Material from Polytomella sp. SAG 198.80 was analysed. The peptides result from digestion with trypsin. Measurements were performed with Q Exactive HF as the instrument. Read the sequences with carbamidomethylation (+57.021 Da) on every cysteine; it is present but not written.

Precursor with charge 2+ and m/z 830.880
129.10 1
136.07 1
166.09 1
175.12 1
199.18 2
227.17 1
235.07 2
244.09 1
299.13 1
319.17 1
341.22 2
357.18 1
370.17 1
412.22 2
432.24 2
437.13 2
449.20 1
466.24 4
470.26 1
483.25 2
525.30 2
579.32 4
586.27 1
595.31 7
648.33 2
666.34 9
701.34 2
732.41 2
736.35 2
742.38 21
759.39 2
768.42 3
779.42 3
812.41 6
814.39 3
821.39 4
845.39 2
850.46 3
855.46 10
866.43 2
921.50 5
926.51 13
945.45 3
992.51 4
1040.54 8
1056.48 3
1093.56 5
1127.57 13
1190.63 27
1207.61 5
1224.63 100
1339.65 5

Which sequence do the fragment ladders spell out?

The precursor has m/z 830.880 and charge 2+, which gives a neutral mass of 1659.745 Da.

The y series goes from the C-terminus, and its starting value is water plus a proton (19.018):
y1 175.12: +156.10 = R
y3 319.17: +144.05 = a mass that would fit G + S
y4 466.24: +147.07 = F
y5 579.32: +113.08 = L/I
y6 742.38: +163.06 = Y
y7 855.46: +113.08 = L/I
y8 926.51: +71.05 = A
y9 1040.54: +114.03 = N
y10 1127.57: +87.03 = S
y11 1224.63: +97.06 = P
y12 1339.65: +115.02 = D
Step from the final y ion to the whole peptide (MH+): 321.10 = a gap, not read here

b-ion series, N-terminus onward, starting at 1.007 (a proton):
b2 235.07: +234.06 = a mass that would fit M(+15.99) + S
b4 437.13: +202.06 = a mass that would fit A + M, or D + S

b 235.07 plus y 1339.65 differs from the neutral mass plus two protons by 87.04 = S

Partial sequence: (234.06 Da)SDPSNALYLF(144.05 Da)R. L = Leu or Ile.

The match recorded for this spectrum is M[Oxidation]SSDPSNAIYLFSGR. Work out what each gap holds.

234.06 Da is M[Oxidation]S, whose residues add up to 234.067.
144.05 Da is SG, whose residues add up to 144.053.
Whole peptide: calculated 1659.756 Da, measured 1659.745.

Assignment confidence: confident, 99%
Fragment ions:
mz,ion
175.12,y1
319.17,y3
466.24,y4
579.32,y5
742.38,y6
855.46,y7
926.51,y8
1040.54,y9
1127.57,y10
1224.63,y11
1339.65,y12
235.07,b2
437.13,b4
449.20,y4-NH3
1207.61,y11-NH3
299.13,internal PSN
370.17,internal PSNA
483.25,internal PSNAI
136.07,immonium Y